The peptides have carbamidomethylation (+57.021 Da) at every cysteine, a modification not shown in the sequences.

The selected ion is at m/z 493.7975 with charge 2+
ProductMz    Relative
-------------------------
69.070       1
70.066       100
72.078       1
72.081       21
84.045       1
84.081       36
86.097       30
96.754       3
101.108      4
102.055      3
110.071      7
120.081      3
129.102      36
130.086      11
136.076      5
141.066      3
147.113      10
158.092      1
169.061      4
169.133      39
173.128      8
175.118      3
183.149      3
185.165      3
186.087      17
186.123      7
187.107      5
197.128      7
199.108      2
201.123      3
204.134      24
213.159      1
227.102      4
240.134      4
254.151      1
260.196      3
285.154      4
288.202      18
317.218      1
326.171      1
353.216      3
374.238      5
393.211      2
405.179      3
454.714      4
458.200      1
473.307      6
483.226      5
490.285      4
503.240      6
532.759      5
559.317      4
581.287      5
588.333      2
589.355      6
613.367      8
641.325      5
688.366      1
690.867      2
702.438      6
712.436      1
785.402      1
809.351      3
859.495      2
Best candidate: ANVLVTELK (0.99)
Modified residues: none
Chemical formula: C44H79N11O14
Calculated mass: 985.5808 Da
Precursor mass error: -0.4 ppm
Bonds covered: 6 of 8
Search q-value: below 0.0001
Protein: Dynein heavy chain, cytosolic (TRIADDRAFT_24890, B3RXD8)
Protein positions: 1403-1411
Precursor neutral mass: 985.580 Da
Order taken from the database: A1-N2, T6-E7
Assigned peaks:
V immonium	72.081
E-H2O immonium	84.045
K-NH3 immonium	84.081
L/I immonium	86.097
K immonium	101.108
E immonium	102.055
y1-H2O	129.102
y1-NH3	130.086
y1	147.113
a2	158.092
b2-NH3	169.061
b2	186.087
y2	260.196
b3	285.154
y4	490.285
y5	589.355
y6	702.438

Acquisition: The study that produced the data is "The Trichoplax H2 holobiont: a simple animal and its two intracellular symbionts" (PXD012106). The sample originates from Trichoplax sp. H2. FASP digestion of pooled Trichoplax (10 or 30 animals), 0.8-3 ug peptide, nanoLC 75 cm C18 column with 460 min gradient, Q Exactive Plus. Sample details: material: whole animals. Protease: trypsin. Acquired with HCD fragmentation.